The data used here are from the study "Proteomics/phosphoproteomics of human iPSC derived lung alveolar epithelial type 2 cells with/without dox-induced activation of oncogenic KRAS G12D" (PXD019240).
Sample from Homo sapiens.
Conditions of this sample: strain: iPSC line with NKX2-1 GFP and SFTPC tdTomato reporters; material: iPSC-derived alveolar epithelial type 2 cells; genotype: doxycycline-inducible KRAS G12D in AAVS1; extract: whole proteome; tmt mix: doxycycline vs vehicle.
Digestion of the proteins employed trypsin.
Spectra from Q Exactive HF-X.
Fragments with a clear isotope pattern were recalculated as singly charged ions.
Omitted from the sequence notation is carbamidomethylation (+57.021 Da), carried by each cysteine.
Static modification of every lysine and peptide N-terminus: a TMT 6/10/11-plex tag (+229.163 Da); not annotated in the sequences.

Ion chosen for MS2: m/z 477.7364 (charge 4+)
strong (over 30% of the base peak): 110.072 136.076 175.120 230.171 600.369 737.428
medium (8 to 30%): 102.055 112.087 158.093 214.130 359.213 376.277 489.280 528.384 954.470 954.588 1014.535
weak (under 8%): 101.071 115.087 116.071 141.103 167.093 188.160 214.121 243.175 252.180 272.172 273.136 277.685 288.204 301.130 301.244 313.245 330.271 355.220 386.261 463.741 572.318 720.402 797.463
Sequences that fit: {"VRN[Deamidated]HYNEEM[Oxidation]SNLR": "98%"}
Modified residues: deamidation on N3 and oxidation on M9
Theoretical neutral mass: 1906.9158 Da
Precursor mass error: +0.3 ppm
Share of listed intensity explained: 72%
Cleavages seen: 7 of 12
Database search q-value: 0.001
Observed mass: 1906.916 Da
Peak identities: 102.055 immonium E | 110.072 immonium H | 112.087 immonium R-NH3 | 136.076 immonium Y | 158.093 y1-NH3 | 175.120 y1 | 230.171 tag ion | 243.175 b2++ | 273.136 int. HY-CO | 288.204 y2 | 301.130 int. HY | 301.244 a1 | 489.280 y4 | 572.318 y5-CH4SO | 600.369 b3 | 720.402 b4-NH3 | 737.428 b4 | 954.470 precursor++ | 1014.535 b6